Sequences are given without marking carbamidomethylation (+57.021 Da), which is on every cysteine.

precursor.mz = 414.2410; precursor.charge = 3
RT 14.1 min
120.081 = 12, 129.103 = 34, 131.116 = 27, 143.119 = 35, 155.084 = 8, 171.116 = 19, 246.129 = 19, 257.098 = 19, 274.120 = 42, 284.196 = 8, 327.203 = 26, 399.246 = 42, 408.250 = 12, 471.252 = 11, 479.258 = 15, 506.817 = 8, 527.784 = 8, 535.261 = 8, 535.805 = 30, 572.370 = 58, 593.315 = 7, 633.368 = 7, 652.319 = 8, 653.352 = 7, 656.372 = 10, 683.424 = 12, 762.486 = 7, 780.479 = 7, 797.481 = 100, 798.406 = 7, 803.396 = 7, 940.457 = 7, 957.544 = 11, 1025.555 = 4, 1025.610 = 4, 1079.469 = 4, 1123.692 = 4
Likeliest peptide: AVLCPQPTKVK 90%
PTMs: only the fixed ones
Theoretical neutral mass: 1239.7009 Da
Intensity explained: 64%
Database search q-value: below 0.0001
Measured neutral mass: 1239.701 Da
Annotation: 572.370 y5+ | 797.481 y7+ | 399.246 y7++ | 479.258 y8++ | 535.805 y9++ | 171.116 b2+ | 284.196 b3+ | 129.103 y1-H2O+ | 652.319 b6-NH3+ | 143.119 a2+ | 274.120 internal LC | 327.203 internal PTK

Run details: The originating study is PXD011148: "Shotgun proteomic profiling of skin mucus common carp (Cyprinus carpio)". The sample under study is from Cyprinus carpio. Digestion was done with trypsin. These spectra were measured on TripleTOF 5600.